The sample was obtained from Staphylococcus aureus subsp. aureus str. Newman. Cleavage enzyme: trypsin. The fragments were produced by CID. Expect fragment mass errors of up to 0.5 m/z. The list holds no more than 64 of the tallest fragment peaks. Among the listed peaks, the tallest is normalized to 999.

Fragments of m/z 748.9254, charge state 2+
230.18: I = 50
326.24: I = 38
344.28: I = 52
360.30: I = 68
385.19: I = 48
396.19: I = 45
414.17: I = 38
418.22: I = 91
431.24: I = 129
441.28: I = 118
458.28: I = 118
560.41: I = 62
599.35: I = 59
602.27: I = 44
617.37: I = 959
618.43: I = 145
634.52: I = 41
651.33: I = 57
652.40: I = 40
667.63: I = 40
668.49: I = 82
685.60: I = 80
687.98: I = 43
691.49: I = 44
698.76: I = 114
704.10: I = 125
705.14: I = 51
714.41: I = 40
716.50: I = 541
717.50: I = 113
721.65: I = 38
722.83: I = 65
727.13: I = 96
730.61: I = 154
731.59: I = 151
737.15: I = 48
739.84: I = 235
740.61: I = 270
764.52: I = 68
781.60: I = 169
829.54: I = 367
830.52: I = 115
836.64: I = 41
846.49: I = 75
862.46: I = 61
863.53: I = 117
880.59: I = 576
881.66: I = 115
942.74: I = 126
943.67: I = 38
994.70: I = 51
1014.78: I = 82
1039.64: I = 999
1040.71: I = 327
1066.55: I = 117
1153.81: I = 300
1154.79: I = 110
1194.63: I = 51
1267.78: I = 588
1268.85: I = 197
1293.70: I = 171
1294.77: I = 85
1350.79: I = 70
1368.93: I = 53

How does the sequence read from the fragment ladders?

The precursor, m/z 748.9254 with charge state 2+, has neutral mass 1495.836 Da.

Beginning at water plus a proton (19.018), read the y ions from the C-terminus:
y ion 360.30: +341.28 = an unresolved gap
y ion 431.24: +70.94 = A
y ion 560.41: +129.17 = E
y ion 617.37: +56.96 = G
y ion 716.50: +99.13 = V
y ion 829.54: +113.04 = L/I
y ion 942.74: +113.20 = L/I
y ion 1039.64: +96.90 = P
y ion 1153.81: +114.17 = N
y ion 1267.78: +113.97 = N
From the last y ion to the intact peptide (MH+): 229.06 = a gap, perhaps D + N, or K/Q + T

b series | from N-terminus | start H+ (1.007):
b2 230.18: +229.17 = a gap, perhaps D + N, or K/Q + T
b3 344.28: +114.10 = N
b4 458.28: +114.00 = N
b6 668.49: +210.21 = a gap, perhaps L/I + P
b7 781.60: +113.11 = L/I
b8 880.59: +98.99 = V
b ion 1066.55: +185.96 = a gap, perhaps W, or A + D, or E + G, or S + V
b ion 1194.63: +128.08 = a gap, perhaps K/Q, or A + G
b ion 1293.70: +99.07 = V
b ion 1350.79: +57.09 = G
MH+ less water exceeds the last b ion by 128.04, corresponding to K/Q

The complement of y 360.30 lies 57.08 from b 1194.63: G

These singly charged ions give only part of the sequence: [229.17]NNPLLVGEAGVG(K/Q). Leu and Ile weigh the same, so both are written L.

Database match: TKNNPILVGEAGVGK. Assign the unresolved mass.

Gap 229.17 -> TK (229.143)
Calculated mass 1495.836 Da; observed 1495.836 Da.

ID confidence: 0.99
Interpreted peaks:
mz,ion
360.30,y4
431.24,y5
560.41,y6
617.37,y7
716.50,y8
829.54,y9
942.74,y10
1039.64,y11
1153.81,y12
1267.78,y13
634.52,y13++
698.76,y14++
230.18,b2
344.28,b3
458.28,b4
668.49,b6
781.60,b7
880.59,b8
1066.55,b10
1194.63,b12
1293.70,b13
1350.79,b14
414.17,y5-NH3
599.35,y7-H2O
326.24,b3-H2O
441.28,b4-NH3
651.33,b6-NH3
764.52,b7-NH3
862.46,b8-H2O
863.53,b8-NH3
739.84,p-H2O++
618.43,y7 isotope
717.50,y8 isotope
830.52,y9 isotope
881.66,b8 isotope
943.67,y10 isotope
1040.71,y11 isotope
1154.79,y12 isotope
1268.85,y13 isotope
1294.77,b13 isotope